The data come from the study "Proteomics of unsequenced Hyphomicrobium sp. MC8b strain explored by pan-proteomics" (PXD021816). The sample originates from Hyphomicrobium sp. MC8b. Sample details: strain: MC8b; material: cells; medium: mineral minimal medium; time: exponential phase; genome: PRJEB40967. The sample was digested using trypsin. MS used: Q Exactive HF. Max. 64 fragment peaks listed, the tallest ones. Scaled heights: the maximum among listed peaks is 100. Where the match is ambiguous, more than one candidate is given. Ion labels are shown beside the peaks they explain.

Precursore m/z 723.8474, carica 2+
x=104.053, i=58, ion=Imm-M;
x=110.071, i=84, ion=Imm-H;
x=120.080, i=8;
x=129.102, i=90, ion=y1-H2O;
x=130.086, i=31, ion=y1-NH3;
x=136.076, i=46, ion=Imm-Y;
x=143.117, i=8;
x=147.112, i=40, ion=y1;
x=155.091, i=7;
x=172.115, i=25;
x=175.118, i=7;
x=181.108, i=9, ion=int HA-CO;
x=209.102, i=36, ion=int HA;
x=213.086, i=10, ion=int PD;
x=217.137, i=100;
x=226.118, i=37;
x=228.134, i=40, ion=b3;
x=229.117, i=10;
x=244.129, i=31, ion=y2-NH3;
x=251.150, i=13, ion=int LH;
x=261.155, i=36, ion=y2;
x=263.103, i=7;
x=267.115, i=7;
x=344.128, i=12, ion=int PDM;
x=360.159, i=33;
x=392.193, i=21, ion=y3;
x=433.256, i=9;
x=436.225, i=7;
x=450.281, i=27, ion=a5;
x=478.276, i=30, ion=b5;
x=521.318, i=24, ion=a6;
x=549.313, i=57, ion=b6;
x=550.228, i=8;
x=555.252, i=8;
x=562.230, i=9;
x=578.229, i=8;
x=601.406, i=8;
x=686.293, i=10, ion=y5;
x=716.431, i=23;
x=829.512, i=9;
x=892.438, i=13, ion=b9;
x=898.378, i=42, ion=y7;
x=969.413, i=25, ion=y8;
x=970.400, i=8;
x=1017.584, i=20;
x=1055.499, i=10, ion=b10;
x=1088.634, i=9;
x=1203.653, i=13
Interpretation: GGLLHAPDMYMNK
How sure: almost certain
Modifications: none
Formula: C63H99N17O18S2
Error: +0.5 ppm
Intensity explained: 67%
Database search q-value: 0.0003
Protein match: Fructose-1,6-bisphosphatase (SAMN04488557_1551, A0A1I7NCB8)
Residues: 124-136
Measured neutral mass: 1445.680 Da
Residues whose order the peaks leave open: G1-L3, L4-H5, P7-D8